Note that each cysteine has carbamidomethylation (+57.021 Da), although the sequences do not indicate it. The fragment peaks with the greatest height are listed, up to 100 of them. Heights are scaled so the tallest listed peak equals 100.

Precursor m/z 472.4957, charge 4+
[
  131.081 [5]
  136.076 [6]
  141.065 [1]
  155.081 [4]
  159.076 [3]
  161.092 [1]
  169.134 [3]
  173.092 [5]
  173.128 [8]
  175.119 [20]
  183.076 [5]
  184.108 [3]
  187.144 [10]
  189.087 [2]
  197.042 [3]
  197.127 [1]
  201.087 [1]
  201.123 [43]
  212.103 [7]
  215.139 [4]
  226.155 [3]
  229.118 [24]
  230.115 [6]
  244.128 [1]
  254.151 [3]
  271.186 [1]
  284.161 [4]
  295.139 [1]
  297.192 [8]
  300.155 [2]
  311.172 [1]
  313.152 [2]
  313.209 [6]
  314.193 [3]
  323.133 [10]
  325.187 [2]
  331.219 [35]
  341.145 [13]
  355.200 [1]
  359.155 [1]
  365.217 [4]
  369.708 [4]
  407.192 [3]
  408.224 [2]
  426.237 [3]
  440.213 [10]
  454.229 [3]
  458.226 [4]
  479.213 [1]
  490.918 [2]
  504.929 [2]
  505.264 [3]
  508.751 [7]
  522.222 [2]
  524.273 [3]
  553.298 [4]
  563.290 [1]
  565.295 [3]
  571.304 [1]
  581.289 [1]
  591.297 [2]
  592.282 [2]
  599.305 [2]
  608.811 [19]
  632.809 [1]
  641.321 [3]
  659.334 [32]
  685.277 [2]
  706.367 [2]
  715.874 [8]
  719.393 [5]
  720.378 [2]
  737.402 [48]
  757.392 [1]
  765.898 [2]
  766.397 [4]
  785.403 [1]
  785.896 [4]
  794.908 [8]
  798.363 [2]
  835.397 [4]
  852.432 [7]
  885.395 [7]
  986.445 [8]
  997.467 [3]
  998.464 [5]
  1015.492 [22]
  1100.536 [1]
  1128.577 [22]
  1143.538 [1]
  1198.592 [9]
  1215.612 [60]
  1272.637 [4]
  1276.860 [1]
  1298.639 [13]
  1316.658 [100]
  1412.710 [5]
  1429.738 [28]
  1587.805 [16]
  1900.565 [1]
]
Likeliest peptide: VEAGTITSLYDKYDRR (confidence 0.99)
Modified residues: none; Formula: C82H131N23O28; Mass error: +0.2 ppm; Matched intensity: 73%; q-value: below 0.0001; From protein: Alpha-mannosidase (SMACR_00353, A0A8S8ZHH8); Protein positions: 731-746; Organism: Sordaria macrospora; Residues the ladder does not order: V1-E2, K12-D14
Identified fragments: 131.08 -> internal GT-CO | 136.08 -> imm Y | 141.07 -> internal GT-H2O | 159.08 -> internal GT | 161.09 -> internal TS-CO | 173.09 -> internal EA-CO | 175.12 -> y1 | 183.08 -> internal EA-H2O | 187.14 -> internal TI-CO | 189.09 -> internal TS | 197.13 -> internal TI-H2O | 201.09 -> internal EA | 201.12 -> a2 | 212.10 -> internal AGT-H2O | 215.14 -> internal TI | 229.12 -> b2 | 230.12 -> internal AGT | 244.13 -> internal DK | 300.16 -> b3 | 313.21 -> y2-H2O | 314.19 -> y2-NH3 | 331.22 -> y2 | 359.16 -> internal EAGT | 407.19 -> internal YDK | 440.21 -> b5-H2O | 458.23 -> b5 | 479.21 -> internal SLYD | 522.22 -> internal DKYD | 553.30 -> b6-H2O | 563.29 -> internal KYDR | 571.30 -> b6 | 591.30 -> y4-H2O | 592.28 -> y4-NH3 | 599.31 -> y9-H2O++ | 706.37 -> y11-H2O++ | 719.39 -> y5-H2O | 720.38 -> y5-NH3 | 737.40 -> y5 | 757.39 -> y12-NH3++ | 765.90 -> y12++ | 785.40 -> y13-H2O++ | 785.90 -> y13-NH3++ | 835.40 -> y6-NH3 | 852.43 -> y6 | 998.46 -> y7-NH3 | 1015.49 -> y7 | 1128.58 -> y8 | 1198.59 -> y9-NH3 | 1215.61 -> y9 | 1298.64 -> y10-H2O | 1316.66 -> y10 | 1412.71 -> y11-NH3 | 1429.74 -> y11 | 1587.81 -> y13

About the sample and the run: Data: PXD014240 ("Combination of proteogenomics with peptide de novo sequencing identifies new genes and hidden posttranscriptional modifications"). Organism: Sordaria macrospora. The sample: strain: R19027 (wild type); genotype: wild type; genome: PRJNA391581; material: mycelium; time: 7 days; medium: BMM liquid medium; method: trypsin digestion, pH 8. The protein sample was treated with trypsin for digestion.